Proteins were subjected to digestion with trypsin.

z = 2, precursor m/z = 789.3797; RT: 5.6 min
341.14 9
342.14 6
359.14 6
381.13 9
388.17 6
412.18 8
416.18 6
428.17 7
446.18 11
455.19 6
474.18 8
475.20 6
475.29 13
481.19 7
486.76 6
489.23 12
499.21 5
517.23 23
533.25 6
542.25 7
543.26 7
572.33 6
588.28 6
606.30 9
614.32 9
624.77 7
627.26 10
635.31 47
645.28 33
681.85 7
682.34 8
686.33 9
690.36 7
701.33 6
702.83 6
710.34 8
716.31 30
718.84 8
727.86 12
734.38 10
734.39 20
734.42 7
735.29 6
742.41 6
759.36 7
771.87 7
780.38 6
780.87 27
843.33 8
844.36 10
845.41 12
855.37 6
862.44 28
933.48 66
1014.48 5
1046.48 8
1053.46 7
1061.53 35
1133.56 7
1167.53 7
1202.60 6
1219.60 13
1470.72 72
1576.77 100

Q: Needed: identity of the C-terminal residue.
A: Lysine, K.

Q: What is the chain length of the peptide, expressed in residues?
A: It contains 15 residues.

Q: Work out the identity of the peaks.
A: 475.29 (y4), 635.31 (y5), 734.39 (y6), 862.44 (y7), 933.48 (y8), 1061.53 (y9), 1219.60 (y11), 446.18 (b5), 517.23 (b6), 645.28 (b7), 716.31 (b8), 845.41 (y7-NH3), 341.14 (b4-H2O), 428.17 (b5-H2O), 499.21 (b6-H2O), 627.26 (b7-H2O), 489.23 (a6), 780.38 (precursor-H2O^2), 780.87 (precursor-NH3^2), 388.17 (int. QVC[+57.0215]), 475.20 (int. VC[+57.0215]TN)

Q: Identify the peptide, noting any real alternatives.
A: AASESAQAQVC[+57.0215]TNIK (high)

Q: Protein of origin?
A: Septin-14 (Septin14, Q9DA97), residues 409 to 423.

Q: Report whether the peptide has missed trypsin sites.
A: No missed sites.

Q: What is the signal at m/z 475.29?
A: m/z 475.29 is labelled y4, which refers to the last 4 residues (TNIK), charge 1+.

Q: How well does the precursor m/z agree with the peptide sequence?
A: Calculation gives m/z 789.3830, hence an error of -4.2 ppm.